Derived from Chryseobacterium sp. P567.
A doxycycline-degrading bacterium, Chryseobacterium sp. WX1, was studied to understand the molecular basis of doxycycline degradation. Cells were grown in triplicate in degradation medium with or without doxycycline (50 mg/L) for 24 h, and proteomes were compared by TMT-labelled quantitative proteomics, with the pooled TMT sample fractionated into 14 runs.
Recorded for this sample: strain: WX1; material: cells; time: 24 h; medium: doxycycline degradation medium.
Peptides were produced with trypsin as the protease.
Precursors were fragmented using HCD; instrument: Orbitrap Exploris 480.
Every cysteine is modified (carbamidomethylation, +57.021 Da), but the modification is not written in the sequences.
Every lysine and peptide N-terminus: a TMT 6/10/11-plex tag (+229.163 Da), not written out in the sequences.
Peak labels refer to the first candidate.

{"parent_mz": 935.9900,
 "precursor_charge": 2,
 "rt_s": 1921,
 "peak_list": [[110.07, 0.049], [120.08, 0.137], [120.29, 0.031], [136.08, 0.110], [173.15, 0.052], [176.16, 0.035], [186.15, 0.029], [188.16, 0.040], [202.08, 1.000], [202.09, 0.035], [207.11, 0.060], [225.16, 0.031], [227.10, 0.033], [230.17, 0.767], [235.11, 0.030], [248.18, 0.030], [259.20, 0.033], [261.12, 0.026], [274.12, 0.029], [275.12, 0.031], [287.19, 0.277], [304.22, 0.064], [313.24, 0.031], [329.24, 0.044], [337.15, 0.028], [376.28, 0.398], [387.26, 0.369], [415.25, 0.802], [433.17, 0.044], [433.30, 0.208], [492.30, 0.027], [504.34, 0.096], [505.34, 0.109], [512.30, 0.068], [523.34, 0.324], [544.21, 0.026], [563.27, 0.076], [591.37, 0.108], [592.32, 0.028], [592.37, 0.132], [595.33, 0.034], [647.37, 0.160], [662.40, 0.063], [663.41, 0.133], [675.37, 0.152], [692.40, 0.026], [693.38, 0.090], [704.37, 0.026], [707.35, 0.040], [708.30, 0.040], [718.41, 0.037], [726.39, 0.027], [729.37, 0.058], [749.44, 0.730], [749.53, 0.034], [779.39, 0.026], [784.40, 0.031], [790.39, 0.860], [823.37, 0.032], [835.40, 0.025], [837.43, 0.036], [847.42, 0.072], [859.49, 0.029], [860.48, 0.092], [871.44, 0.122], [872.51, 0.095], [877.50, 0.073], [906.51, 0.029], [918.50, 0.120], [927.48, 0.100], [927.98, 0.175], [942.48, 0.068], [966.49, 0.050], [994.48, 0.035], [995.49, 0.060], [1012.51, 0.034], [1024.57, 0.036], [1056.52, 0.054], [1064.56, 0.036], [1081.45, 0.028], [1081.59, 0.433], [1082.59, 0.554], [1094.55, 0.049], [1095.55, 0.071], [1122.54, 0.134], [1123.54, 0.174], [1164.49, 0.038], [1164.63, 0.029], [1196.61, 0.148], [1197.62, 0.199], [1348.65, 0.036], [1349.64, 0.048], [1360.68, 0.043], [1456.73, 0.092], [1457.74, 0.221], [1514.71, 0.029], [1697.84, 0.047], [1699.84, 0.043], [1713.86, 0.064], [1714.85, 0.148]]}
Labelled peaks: 120.08 -> F immonium, 136.08 -> Y immonium, 227.10 -> int PE, 230.17 -> tag ion, 259.20 -> a1, 261.12 -> int PY, 287.19 -> b1, 376.28 -> y1, 387.26 -> a2, 415.25 -> b2, 433.17 -> int PYN[Deamidated]G, 505.34 -> y2-H2O, 512.30 -> b3, 523.34 -> y2, 647.37 -> a4, 675.37 -> b4, 708.30 -> int PYN[Deamidated]GFQ, 749.44 -> y4, 790.39 -> b5, 847.42 -> b6, 859.49 -> y5-H2O, 860.48 -> y5-NH3, 877.50 -> y5, 927.48 -> p-NH3^2+, 927.98 -> p-NH3^2+ M+1, 966.49 -> a7, 994.48 -> b7, 1024.57 -> y6, 1064.56 -> y7-NH3, 1081.59 -> y7, 1082.59 -> y7 M+1, 1094.55 -> a8, 1122.54 -> b8, 1123.54 -> b8 M+1, 1196.61 -> y8, 1197.62 -> y8 M+1, 1348.65 -> b10, 1349.64 -> b10 M+1, 1456.73 -> y10
Proposed peptide: GQPYN[Deamidated]GFQPEFK (confidence 99%)
Mods: deamidation on N5
Chemical formula: C82[13C]8H129N17[15N]2O24
Theoretical neutral mass: 1869.9667 Da
Mass error: -0.7 ppm
Backbone bonds with an ion: 10 of 11
Neutral mass: 1869.965 Da
Order not shown by the fragments: P9-E10